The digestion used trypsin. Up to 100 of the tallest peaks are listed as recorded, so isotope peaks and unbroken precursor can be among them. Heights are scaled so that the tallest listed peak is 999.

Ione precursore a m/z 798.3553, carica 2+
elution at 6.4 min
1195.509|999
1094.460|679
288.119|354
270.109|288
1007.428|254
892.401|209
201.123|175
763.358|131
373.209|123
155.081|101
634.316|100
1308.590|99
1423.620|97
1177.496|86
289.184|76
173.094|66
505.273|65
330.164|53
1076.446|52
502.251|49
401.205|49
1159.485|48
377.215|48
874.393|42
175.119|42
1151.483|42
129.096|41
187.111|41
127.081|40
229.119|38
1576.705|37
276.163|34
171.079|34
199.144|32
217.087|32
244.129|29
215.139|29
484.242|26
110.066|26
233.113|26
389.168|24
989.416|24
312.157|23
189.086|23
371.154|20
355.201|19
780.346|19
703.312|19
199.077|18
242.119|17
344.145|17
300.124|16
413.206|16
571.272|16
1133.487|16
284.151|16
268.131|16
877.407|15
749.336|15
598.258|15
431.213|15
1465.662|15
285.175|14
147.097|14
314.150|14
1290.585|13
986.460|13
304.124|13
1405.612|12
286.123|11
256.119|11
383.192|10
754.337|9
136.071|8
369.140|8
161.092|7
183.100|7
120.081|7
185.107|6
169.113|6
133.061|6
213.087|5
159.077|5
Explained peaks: no assignments
What it could be: unassigned
Neutral mass: 1594.696 Da